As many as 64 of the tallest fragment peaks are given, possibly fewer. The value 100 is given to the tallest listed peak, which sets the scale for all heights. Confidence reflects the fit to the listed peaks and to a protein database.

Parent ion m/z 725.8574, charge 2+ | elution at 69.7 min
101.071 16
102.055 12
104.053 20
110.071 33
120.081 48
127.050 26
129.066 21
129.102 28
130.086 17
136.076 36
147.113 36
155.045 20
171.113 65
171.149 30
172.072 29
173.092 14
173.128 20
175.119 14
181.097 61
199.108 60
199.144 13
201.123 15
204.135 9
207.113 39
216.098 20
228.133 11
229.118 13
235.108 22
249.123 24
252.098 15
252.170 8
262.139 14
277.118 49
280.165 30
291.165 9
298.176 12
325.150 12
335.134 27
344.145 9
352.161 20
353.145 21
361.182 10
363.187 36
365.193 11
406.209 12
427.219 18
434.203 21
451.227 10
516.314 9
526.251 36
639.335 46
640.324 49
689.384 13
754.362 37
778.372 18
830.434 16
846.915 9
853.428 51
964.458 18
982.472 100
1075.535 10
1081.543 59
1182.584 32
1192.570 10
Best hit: GNPTVEVDLYTDK (prob. 99%)
Precursor error: +1.0 ppm | Explained intensity: 63% | Cleavages seen: 11 of 12 | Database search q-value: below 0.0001
Peaks accounted for: immonium E 102.055, y1-H2O 129.102, y1-NH3 130.086, immonium Y 136.076, y1 147.113, b2-NH3 155.045, internal PT-CO 171.113, b2 172.072, internal TV-CO 173.128, internal PT-H2O 181.097, internal PT 199.108, internal TV 201.123, internal VE 229.118, b3-NH3 252.098, y2 262.139, internal PTV-H2O 280.165, internal PTV 298.176, internal EVD 344.145, b4-H2O 352.161, b4-NH3 353.145, y3 363.187, y7^2 427.219, b5-H2O 451.227, y4 526.251, y5 639.335, y11^2 640.324, y6 754.362, y7 853.428, y8-H2O 964.458, y8 982.472, y9 1081.543, y10 1182.584

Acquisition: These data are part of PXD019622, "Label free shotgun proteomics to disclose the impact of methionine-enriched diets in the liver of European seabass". This sample is of Dicentrarchus labrax origin. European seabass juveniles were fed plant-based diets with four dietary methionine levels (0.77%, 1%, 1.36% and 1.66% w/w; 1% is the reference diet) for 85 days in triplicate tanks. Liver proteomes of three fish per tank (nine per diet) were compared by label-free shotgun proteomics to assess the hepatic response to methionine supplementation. Recorded for this sample: material: liver; time: 85 days of feeding. For digestion, trypsin was used. MS instrument: Q Exactive.